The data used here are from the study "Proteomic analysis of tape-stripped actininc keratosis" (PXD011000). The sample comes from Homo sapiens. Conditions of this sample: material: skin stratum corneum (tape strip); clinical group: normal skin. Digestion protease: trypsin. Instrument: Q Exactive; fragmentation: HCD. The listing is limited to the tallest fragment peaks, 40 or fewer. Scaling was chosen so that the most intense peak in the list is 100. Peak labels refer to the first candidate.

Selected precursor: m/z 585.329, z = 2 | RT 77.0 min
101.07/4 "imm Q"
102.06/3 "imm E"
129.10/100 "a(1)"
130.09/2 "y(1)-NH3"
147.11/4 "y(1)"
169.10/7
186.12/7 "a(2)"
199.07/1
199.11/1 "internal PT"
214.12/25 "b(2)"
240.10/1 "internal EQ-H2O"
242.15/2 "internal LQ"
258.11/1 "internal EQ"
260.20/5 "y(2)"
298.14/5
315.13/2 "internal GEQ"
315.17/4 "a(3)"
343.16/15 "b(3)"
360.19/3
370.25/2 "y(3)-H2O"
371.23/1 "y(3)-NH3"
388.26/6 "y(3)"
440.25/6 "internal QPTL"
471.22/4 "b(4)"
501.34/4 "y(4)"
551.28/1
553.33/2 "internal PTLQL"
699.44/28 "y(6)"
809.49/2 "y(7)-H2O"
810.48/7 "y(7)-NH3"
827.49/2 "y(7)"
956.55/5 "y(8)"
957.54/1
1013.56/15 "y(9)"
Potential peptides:
* (cam)-VGEQPTLQLK (very likely, 85%)
* something else (long shot, 15%)
Modifications: carbamidomethylation on the N-terminus; Calculated monoisotopic mass: 1168.6452 Da; Matched intensity: 93%; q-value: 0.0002; Protein: Interleukin-36 gamma (IL36G, Q9NZH8); Residues: 91-100; Species: Homo sapiens